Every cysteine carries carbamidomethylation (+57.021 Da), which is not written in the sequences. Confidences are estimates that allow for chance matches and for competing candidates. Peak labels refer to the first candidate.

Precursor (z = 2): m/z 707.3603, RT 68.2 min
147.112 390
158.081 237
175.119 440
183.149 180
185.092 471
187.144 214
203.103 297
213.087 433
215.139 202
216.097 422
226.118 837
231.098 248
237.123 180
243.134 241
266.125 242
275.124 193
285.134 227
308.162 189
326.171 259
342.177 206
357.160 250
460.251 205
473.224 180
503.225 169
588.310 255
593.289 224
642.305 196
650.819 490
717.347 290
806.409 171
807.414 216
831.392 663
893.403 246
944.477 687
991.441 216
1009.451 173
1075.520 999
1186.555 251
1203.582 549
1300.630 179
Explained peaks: y1 +R (175.119) | y4 +GLD (460.251) | y5 +Q (588.310) | y6 +E (717.347) | y7 +N (831.392) | y8 +L (944.477) | y9 +M (1075.520) | y10 +Q (1203.582) | y11 +P (1300.630) | y11++ (650.819) | y10-NH3 (1186.555) | y10-H2O++ (593.289) | y11-NH3++ (642.305) | a2 (183.149) | internal-PQ (226.118) | internal-PQM (357.160)
Interpretation: IPQMLNEQGLDR
Match confidence: 99%
Elemental formula: C59H100N18O20S; Precursor error: -1.5 ppm; Protein's organism: Cupriavidus metallidurans; Precursor neutral mass: 1412.706 Da; Order not fixed by the main ion series: G9-D11

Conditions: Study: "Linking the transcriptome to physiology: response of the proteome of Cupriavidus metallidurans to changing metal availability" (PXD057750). The sample analysed here came from Cupriavidus metallidurans CH34. Conditions of this sample: medium: Tris-buffered mineral salt medium with sodium gluconate. The peptides come from proteins digested with trypsin. These are HCD spectra acquired on Orbitrap Exploris 480.